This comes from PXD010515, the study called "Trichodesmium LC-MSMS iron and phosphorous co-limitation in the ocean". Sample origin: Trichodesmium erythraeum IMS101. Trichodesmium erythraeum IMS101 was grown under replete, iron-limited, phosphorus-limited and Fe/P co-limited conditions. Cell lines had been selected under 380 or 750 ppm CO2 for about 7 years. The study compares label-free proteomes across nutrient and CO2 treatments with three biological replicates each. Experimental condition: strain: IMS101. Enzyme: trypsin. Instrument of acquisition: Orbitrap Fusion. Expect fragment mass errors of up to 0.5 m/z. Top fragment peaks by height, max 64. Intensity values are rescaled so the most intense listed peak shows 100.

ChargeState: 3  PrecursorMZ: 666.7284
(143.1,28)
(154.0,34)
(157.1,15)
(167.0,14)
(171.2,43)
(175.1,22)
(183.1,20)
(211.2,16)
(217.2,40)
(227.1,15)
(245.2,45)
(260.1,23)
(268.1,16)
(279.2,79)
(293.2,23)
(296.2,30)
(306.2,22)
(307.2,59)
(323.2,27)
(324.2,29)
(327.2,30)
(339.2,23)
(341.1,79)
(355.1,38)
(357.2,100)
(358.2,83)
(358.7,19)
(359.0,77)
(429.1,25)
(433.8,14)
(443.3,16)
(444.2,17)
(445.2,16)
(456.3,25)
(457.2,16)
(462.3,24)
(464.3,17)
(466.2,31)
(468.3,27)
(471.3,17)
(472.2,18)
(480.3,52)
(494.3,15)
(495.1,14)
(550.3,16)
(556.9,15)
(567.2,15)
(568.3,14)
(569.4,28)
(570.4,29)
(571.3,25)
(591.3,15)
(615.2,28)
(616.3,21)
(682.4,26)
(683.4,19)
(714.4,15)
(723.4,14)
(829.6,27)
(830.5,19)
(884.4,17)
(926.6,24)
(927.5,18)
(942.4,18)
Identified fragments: a(2)+ (217.2), b(2)-H2O+ (227.1), b(2)+ (245.2), y(2)+ (260.1), y(3)-H2O+ (339.2), y(3)+ (357.2), y(4)+ (456.3), b(4)-H2O+ (468.3), b(9)++ (480.3), y(5)+ (569.4), b(5)+ (615.2), y(6)+ (682.4), b(6)+ (714.4), y(7)+ (829.6), b(8)-H2O+ (884.4), y(8)+ (926.6), y(8)+ M+1 (927.5)
Leading candidate: FPIQEVSTGIPFIIVPLK (prob. 0.99)
PTMs: none | Molecular formula: C98H156N20O24 | Error: +1.6 ppm | Matched intensity: 30% | Bond coverage: 11 of 17 | Source protein: Phenazine biosynthesis protein PhzF family (Tery_1075, Q116Y0) | Location: 148-165 | Protein's organism: Trichodesmium erythraeum | Order not fixed by the main ion series: F1-P2, I3-E5, S7-G9, L17-K18